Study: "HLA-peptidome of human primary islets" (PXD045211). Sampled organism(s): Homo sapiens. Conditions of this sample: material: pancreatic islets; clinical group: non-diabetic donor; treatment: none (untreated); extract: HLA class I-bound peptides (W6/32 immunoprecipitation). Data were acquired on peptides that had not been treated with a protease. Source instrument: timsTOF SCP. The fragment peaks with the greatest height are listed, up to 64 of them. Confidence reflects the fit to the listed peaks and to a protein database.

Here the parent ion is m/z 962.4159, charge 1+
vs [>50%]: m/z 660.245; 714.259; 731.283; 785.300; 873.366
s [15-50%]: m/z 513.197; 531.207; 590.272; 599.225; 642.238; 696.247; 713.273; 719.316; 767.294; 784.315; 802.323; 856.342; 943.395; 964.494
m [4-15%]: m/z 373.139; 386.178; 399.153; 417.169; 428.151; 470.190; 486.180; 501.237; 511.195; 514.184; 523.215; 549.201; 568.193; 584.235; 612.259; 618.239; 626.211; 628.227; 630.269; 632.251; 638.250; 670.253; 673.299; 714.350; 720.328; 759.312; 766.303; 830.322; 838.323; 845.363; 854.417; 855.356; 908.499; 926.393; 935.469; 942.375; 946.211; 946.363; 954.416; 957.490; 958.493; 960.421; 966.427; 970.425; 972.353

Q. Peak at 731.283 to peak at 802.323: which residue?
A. Observed 71.040, residue mass 71.037, matched to alanine (A).

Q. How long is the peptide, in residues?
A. It has 10 residues.

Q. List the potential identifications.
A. NEEGTEAAAA
Probability: 0.99

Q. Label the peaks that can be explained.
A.
m/z 590.272: y7
m/z 719.316: y8
m/z 373.139: b3
m/z 531.207: b5
m/z 660.245: b6
m/z 731.283: b7
m/z 802.323: b8
m/z 873.366: b9
m/z 513.197: b5-H2O
m/z 514.184: b5-NH3
m/z 642.238: b6-H2O
m/z 713.273: b7-H2O
m/z 714.259: b7-NH3
m/z 784.315: b8-H2O
m/z 785.300: b8-NH3
m/z 855.356: b9-H2O
m/z 856.342: b9-NH3
m/z 632.251: a6
m/z 845.363: a9
m/z 720.328: y8 13C